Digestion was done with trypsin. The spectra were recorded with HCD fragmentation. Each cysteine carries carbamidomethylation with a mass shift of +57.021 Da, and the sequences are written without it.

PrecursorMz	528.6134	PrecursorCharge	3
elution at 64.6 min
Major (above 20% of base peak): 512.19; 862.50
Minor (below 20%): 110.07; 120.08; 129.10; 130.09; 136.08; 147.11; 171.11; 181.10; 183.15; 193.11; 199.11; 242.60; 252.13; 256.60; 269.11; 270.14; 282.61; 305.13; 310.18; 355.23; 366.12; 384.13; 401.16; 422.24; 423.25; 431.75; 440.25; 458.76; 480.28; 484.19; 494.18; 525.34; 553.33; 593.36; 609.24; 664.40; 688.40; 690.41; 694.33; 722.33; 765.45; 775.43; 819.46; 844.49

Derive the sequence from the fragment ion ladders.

From precursor m/z 528.6134 and charge 3+, the neutral mass comes to 1582.818 Da.

We read the y series from the C-terminus, starting from water plus a proton (19.018):
y1 147.11: +128.09 = K
y2 310.18: +163.07 = Y
y4 480.28: +170.10 = a gap that may be A + V, or G + L/I (this step gives no order)
y5 593.36: +113.08 = L/I
y6 664.40: +71.04 = A
y7 765.45: +101.05 = T
y8 862.50: +97.05 = P
Intact peptide (MH+) less the final y ion: 721.33 = a gap (residues unknown)

Here is the b series, read from the N-terminus and starting from a proton (1.007):
b2 269.11: +268.10 = a gap that may be H + M (this step gives no order)
b3 384.13: +115.02 = D
b4 512.19: +128.06 = Q
b5 609.24: +97.05 = P
b6 722.33: +113.09 = L/I

Putting the steps together: <gap 268.10>DQPLPTAL<gap 170.10>YK. This is not a full sequence. Any L could be I.

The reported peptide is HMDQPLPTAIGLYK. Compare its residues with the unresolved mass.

268.10: HM, 268.099 by calculation
170.10: GL, 170.106 by calculation
Peptide mass: 1582.818 Da (calculated).

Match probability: 0.99
Peak assignments: 512.19 is b4, 862.50 is y8, 366.12 is b3-H2O, 480.28 is y4, 110.07 is immonium H, 431.75 is y8++, 269.11 is b2, 844.49 is y8-H2O, 664.40 is y6, 553.33 is internal PTAIGL, 765.45 is y7, 593.36 is y5, 305.13 is b5++, 440.25 is internal PTAIG, 384.13 is b3, 270.14 is internal PTA, 310.18 is y2, 484.19 is a4, 256.60 is b4++, 129.10 is y1-H2O, 147.11 is y1, 722.33 is b6, 355.23 is internal AIGL, 199.11 is internal PT, 136.08 is immonium Y, 181.10 is internal PT-H2O, 171.11 is internal IG, 694.33 is a6, 494.18 is b4-H2O, 130.09 is y1-NH3, 252.13 is internal PTA-H2O, 609.24 is b5